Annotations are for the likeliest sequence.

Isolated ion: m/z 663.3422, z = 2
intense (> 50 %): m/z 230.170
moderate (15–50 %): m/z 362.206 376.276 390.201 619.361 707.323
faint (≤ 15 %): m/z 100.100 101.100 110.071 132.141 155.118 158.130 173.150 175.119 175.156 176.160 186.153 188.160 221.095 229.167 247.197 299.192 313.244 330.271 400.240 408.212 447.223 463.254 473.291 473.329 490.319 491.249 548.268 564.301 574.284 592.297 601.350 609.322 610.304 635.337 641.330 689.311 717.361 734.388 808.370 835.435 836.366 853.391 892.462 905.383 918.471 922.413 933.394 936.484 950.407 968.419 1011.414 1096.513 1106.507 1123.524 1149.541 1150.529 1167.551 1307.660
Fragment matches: 230.170 is tag ion, 707.323 is b4, 362.206 is a1, 390.201 is b1, 619.361 is y3, 376.276 is y1, 490.319 is y2, 836.366 is b5, 936.484 is y6, 734.388 is y4, 491.249 is b2, 835.435 is y5, 463.254 is a2, 950.407 is b6, 808.370 is a5, 592.297 is b3, 473.291 is y2-NH3, 601.350 is y3-H2O, 564.301 is a3, 689.311 is b4-H2O, 918.471 is y6-H2O, 922.413 is a6, 717.361 is y4-NH3, 574.284 is b3-H2O
Possible sequences:
* (+229.16)-C(+57.02)TTDENK(+229.16) (very strong, 99%)
Modified residues: a TMT 6/10/11-plex tag on the N-terminus, carbamidomethylation on C1 and a TMT 6/10/11-plex tag on K7 | Elemental formula: C48[13C]8H94N12[15N]2O20S | Monoisotopic mass: 1324.6699 Da | Explained intensity: 73% | From protein: H/ACA ribonucleoprotein complex subunit 1 (GAR1, Q9NY12) | Position in protein: 88-94 | Protein's organism: Homo sapiens | Precursor neutral mass: 1324.670 Da | Stretches of unproven order: none

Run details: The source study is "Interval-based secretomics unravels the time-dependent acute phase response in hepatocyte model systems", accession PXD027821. Species sampled: Homo sapiens. Sample conditions: material: secretome (cell culture supernatant). Digestion: trypsin. Data acquired on Q Exactive.